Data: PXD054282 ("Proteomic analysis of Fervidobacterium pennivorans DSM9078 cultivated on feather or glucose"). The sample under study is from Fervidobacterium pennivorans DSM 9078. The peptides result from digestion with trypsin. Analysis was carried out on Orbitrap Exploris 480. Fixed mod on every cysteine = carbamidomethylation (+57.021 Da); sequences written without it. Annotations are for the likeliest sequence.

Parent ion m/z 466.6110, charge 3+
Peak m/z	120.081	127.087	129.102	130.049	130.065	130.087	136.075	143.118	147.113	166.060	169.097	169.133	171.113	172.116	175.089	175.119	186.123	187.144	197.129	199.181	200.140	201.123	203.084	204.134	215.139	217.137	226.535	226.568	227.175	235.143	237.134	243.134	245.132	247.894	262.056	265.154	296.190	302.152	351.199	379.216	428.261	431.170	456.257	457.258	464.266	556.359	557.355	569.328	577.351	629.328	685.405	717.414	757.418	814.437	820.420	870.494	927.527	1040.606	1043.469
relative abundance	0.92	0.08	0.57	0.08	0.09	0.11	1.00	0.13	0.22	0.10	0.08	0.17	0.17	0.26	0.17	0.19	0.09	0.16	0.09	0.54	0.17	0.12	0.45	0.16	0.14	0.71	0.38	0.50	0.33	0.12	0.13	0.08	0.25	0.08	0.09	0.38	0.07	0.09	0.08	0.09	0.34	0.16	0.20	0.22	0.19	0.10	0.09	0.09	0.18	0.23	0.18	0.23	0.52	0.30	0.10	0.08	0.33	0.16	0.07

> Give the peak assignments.
y1 +R = 175.119, y4 +PGV = 428.261, y5 +K = 556.359, y6 +E = 685.405, y7 +E = 814.437, y8 +L = 927.527, y8^2+ = 464.266, y9 +L = 1040.606, y10^2+ +I = 577.351, b2 +ML = 245.132, a2 = 217.137

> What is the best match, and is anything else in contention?
MLILLEEKPGVR
Certainty: firm